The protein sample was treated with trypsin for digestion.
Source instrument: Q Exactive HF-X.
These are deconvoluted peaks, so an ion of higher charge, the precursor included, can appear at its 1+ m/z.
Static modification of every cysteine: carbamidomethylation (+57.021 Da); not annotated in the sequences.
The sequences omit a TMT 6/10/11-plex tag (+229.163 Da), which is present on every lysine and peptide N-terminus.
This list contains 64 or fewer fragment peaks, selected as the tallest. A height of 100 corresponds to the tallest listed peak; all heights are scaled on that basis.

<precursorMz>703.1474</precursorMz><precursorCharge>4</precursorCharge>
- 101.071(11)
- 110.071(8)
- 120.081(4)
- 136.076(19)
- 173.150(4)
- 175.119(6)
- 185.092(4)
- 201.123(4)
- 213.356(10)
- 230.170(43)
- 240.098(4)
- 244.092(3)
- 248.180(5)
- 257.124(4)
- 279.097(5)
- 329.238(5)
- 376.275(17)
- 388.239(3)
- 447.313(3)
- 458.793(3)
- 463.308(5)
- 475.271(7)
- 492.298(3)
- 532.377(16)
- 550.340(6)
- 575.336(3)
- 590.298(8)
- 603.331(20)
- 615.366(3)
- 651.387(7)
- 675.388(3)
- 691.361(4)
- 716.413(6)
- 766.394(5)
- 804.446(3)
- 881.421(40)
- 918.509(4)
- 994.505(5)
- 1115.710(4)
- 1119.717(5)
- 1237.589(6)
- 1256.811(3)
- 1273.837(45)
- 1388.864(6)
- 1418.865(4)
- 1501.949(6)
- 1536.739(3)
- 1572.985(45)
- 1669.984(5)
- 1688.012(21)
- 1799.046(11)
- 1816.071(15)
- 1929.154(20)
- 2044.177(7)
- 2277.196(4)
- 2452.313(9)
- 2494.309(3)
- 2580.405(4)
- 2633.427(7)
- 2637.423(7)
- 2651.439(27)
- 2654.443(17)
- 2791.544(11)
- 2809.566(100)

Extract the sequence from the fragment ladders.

The 4+ precursor at m/z 703.1474 corresponds to a neutral mass of 2808.560 Da.

In the y series, reading runs from the C-terminus and begins at water plus a proton (19.018):
y1 376.275: +357.257 = K(+229.16)
y2 532.377: +156.102 = R
y? 1273.837: +741.460 = a stretch of undetermined residues
y? 1388.864: +115.027 = D
y? 1501.949: +113.085 = L/I
y? 1572.985: +71.036 = A
y? 1688.012: +115.027 = D
y? 1816.071: +128.059 = Q
y? 1929.154: +113.083 = L/I
y? 2044.177: +115.023 = D
From the last y ion to the intact peptide (MH+): 765.39 = a stretch of undetermined residues

For the b series, read from the N-terminus and start from a proton (1.007):
b2 388.239: +387.232 = a gap consistent with A + S, or G + T, after taking off the terminal +229.16
b3 475.271: +87.032 = S
b4 603.331: +128.060 = Q
b5 766.394: +163.063 = Y
b6 881.421: +115.027 = D
b7 994.505: +113.084 = L/I
b9 1237.589: +243.084 = a gap consistent with D + Q, or E + N, or G + W
b? 1536.739: +299.150 = a gap consistent with L/I + W

Combined: [387.232 Da]SQYDLQDALD[741.460 Da]RK. These steps give only the mass of each gap. L stands for leucine or isoleucine, which have the same mass.

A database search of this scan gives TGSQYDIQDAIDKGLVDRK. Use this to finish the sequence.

[TMT6plex]-TG weighs 387.232, for the gap of 387.232.
K[TMT6plex]GLVD weighs 741.459, for the gap of 741.460.
Its calculated mass is 2808.559 Da, and the precursor gives 2808.560.

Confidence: 0.99
Matched peaks:
y1: 376.275
y2: 532.377
y6++: 458.793
y7: 1273.837
y8: 1388.864
y9: 1501.949
y10: 1572.985
y11: 1688.012
y12: 1816.071
y13: 1929.154
y14: 2044.177
b2: 388.239
b3: 475.271
b4: 603.331
b5: 766.394
b6: 881.421
b7: 994.505
b9: 1237.589
b12: 1536.739
y7-NH3: 1256.811
y12-NH3: 1799.046
a4: 575.336
precursor: 2809.566
int(QD): 244.092
int(YD): 279.097
imm. Q: 101.071
imm. Y: 136.076
intact tag: 230.170